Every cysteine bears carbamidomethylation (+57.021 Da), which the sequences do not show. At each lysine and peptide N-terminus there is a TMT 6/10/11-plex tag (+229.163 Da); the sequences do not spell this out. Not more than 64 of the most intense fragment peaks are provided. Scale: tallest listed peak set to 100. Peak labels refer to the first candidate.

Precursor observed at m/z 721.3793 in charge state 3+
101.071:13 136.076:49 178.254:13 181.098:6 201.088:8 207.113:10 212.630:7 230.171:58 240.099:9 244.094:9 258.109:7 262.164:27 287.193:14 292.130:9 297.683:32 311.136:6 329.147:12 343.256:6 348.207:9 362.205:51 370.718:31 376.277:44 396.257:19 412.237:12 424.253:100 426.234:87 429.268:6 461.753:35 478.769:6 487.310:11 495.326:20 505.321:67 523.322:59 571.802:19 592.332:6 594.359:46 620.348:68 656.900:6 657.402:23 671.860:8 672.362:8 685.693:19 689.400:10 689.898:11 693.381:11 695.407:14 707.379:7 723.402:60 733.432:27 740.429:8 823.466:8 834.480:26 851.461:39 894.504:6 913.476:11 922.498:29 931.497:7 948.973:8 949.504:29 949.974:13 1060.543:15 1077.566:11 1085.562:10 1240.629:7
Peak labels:
376.277 y1+
505.321 y2+
620.348 y3+
733.432 y4+
834.480 y5+
949.504 y6+
1077.566 y7+
1240.629 y8+
287.193 b1+
424.253 b2+
212.630 b2++
523.322 b3+
262.164 b3++
594.359 b4+
297.683 b4++
723.402 b5+
362.205 b5++
851.461 b6+
426.234 b6++
922.498 b7+
461.753 b7++
1085.562 b8+
487.310 y2-H2O+
931.497 y6-H2O+
1060.543 y7-NH3+
396.257 a2+
495.326 a3+
695.407 a5+
823.466 a6+
894.504 a7+
201.088 int. AE
240.099 int. EQ-H2O
244.094 int. QD
258.109 int. EQ
292.130 int. YQ
311.136 int. AEQ-H2O
329.147 int. AEQ
101.071 imm Q
136.076 imm Y
230.171 whole tag
Top hit: GHVAEQAYQDTLDEK
Confidence: firm, 99%
Mods: only the fixed ones | Molecular formula: C88[13C]8H150N22[15N]2O32 | Monoisotopic mass: 2161.1057 Da | Mass error: +4.8 ppm | Matched intensity: 81% | Bonds covered: 14 of 14 | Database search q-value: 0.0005 | Stretches of unproven order: none

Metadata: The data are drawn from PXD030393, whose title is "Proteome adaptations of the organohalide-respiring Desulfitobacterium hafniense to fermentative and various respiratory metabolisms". Species sampled: Desulfitobacterium hafniense DCB-2. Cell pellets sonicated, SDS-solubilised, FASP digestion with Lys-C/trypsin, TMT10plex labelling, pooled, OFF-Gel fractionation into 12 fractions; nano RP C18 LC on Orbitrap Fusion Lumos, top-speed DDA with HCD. Recorded for this sample: strain: DCB-2; material: cells; extract: OFF-Gel peptide fraction; fraction: 02. Enzyme: trypsin. Instrument: Orbitrap Fusion Lumos, HCD.